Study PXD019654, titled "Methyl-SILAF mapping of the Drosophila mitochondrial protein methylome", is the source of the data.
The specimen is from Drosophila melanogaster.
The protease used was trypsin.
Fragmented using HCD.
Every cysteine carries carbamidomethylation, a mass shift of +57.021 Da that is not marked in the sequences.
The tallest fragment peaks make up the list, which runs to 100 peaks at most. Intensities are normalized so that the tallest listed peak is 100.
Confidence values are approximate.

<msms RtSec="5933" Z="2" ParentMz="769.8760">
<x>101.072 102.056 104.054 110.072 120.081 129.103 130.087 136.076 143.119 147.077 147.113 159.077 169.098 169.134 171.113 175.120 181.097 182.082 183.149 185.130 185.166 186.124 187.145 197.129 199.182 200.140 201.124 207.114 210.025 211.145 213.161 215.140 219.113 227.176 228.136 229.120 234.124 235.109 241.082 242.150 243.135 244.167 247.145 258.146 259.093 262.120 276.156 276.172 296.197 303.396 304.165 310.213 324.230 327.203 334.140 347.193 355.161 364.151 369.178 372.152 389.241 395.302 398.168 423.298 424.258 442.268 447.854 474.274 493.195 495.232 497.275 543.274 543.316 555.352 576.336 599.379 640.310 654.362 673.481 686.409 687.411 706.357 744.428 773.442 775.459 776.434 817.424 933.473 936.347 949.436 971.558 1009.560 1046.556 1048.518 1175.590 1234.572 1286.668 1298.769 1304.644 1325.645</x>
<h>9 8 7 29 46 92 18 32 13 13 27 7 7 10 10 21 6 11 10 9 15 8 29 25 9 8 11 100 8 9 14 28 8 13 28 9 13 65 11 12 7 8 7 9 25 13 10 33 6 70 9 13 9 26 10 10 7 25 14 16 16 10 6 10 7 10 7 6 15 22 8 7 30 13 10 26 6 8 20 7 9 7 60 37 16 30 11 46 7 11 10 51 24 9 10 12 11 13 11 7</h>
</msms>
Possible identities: {"SFEELCSSPIIEK": "99%"}
Precursor error: +2.6 ppm; Intensity explained: 34%
Annotated peaks: 102.06 is E immonium, 120.08 is F immonium, 129.10 is y1-H2O, 130.09 is y1-NH3, 147.11 is y1, 207.11 is a2, 235.11 is b2, 258.15 is y2-H2O, 276.16 is y2, 324.23 is int PII, 364.15 is b3, 389.24 is y3, 493.20 is b4, 599.38 is y5, 686.41 is y6, 773.44 is y7, 933.47 is y8, 1046.56 is y9, 1175.59 is y10, 1304.64 is y11